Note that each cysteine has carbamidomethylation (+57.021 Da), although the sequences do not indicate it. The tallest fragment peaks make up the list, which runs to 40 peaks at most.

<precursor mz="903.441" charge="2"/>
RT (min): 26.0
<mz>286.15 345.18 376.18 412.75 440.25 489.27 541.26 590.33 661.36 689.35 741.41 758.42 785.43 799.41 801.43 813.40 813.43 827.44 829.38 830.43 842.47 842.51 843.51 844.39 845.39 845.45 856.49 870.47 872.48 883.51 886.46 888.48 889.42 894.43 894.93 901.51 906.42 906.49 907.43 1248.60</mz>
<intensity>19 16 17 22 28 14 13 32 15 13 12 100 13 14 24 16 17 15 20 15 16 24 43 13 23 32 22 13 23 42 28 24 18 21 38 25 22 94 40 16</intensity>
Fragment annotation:
y3 376.18
y4 489.27
y6 689.35
y11 1248.60
b3 345.18
b8 889.42
b5-NH3 541.26
prec-H2O^2 894.43
prec-NH3^2 894.93
Call: EKSNVTETDIAEINDK
Est. probability: 90%
Molecular formula: C74H124N20O32 | Theoretical neutral mass: 1804.8691 Da | Cleavages seen: 6 of 15 | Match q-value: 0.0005

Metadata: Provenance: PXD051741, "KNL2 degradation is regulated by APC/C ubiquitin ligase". Taxon: Arabidopsis thaliana. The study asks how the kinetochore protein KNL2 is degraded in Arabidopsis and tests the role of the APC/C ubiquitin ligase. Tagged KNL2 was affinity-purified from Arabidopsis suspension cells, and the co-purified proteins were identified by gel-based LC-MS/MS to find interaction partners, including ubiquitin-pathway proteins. Experimental condition: extract: IgG bead affinity purification, in-gel tryptic digest. The protease here was trypsin. The measurements were made on maXis.